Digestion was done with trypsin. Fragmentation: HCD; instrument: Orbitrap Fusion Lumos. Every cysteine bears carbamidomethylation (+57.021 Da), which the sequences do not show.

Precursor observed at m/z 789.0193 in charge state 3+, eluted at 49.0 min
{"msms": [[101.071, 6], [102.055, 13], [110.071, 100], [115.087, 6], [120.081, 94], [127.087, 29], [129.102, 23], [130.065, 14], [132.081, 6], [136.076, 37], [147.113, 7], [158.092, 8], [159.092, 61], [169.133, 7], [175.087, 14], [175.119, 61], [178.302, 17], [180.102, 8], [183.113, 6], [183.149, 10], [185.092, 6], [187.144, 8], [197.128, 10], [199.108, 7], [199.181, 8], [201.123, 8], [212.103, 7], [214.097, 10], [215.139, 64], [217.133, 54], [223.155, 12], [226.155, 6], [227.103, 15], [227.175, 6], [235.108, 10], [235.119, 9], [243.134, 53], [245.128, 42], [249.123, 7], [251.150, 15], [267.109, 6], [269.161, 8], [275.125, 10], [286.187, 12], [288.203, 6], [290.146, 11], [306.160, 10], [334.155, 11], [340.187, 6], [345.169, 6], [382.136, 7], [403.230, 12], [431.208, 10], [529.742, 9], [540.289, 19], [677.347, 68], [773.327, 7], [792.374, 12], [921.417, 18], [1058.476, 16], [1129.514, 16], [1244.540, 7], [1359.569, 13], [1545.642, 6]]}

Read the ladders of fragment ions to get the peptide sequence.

The precursor appears at m/z 789.0193 with charge 3+; its neutral mass is 2364.036 Da.

With water plus a proton (19.018) as the starting point, the y ladder from the C-terminus reads:
y1 175.119: +156.101 = R
y2 290.146: +115.027 = D
y3 403.230: +113.084 = L/I
y4 540.289: +137.059 = H
y5 677.347: +137.058 = H
y6 792.374: +115.027 = D
y7 921.417: +129.043 = E
y8 1058.476: +137.059 = H
y9 1129.514: +71.038 = A
y10 1244.540: +115.026 = D
y11 1359.569: +115.029 = D
y12 1545.642: +186.073 = W
Interval from the last y ion to the full peptide (MH+): 819.40 = an unresolved gap

Together the steps give <gap 819.40>WDDAHEDHHLDR, with each open stretch written as its mass. L = Leu or Ile.

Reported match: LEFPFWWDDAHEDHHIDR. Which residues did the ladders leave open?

LEFPFW accounts for the 819.40 gap (calc. 819.396).
Its calculated mass is 2364.035 Da, and the precursor gives 2364.036.

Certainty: 99%
Labelled peaks: 175.119 (y1), 290.146 (y2), 403.230 (y3), 540.289 (y4), 677.347 (y5), 792.374 (y6), 921.417 (y7), 1058.476 (y8), 529.742 (y8^2+), 1129.514 (y9), 1244.540 (y10), 1359.569 (y11), 1545.642 (y12), 773.327 (y12^2+), 243.134 (b2), 158.092 (y1-NH3), 215.139 (a2), 217.133 (int FP-CO), 223.155 (int HI-CO), 245.128 (int FP), 251.150 (int HI), 267.109 (int HE), 275.125 (int HH), 306.160 (int FW-CO), 334.155 (int FW), 382.136 (int HED), 431.208 (int PFW), 102.055 (E immonium), 110.071 (H immonium), 120.081 (F immonium), 159.092 (W immonium)